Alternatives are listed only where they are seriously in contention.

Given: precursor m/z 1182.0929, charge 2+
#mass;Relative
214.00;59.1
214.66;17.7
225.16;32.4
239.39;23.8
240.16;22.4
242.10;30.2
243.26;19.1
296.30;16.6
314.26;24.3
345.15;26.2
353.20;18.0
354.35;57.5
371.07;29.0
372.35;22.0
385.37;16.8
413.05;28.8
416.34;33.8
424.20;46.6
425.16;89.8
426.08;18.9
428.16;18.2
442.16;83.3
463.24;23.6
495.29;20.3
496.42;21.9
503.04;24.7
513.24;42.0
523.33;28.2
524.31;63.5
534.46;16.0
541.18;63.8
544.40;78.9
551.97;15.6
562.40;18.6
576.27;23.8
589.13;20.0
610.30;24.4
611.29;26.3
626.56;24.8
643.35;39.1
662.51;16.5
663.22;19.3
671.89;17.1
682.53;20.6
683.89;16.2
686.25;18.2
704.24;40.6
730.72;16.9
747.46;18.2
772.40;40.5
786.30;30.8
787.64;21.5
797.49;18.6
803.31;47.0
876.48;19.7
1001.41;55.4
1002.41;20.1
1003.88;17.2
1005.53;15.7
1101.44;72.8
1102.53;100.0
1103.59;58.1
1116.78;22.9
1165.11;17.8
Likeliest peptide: QIEAVYVVTDEDTQEVQAGLR
Estimated confidence: 99%
Modifications: none
Elemental formula: C101H163N27O38
Precursor mass error: +2.5 ppm
Cleavages seen: 12 of 20
Protein match: Probable cytosol aminopeptidase (pepA, O32106)
Taxon: Bacillus subtilis
Stretches of unproven order: Q1-I2, V8-D12, T13-Q14, G19-R21
Ions assigned: y3 (345.15), y4 (416.34), y5 (544.40), y6 (643.35), y7 (772.40), y9 (1001.41), b2 (242.10), b3 (371.07), b4 (442.16), b5 (541.18), b6 (704.24), b7 (803.31), b3-H2O (353.20), b4-H2O (424.20), b4-NH3 (425.16), b5-H2O (523.33), b6-H2O (686.25), b7-NH3 (786.30), a2 (214.00), a5 (513.24), b4-NH3 isotope (426.08), y9 isotope (1002.41)

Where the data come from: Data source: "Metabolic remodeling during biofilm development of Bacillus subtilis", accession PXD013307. Source organism: Bacillus subtilis subsp. subtilis NCIB 3610 = ATCC 6051 = DSM 10. The sample: strain: NCIB 3610; material: pellicle biofilm cells; time: 28 h. Digestion of the proteins employed trypsin. The data were collected using HCD fragmentation. Fragment tolerance: 0.5 m/z.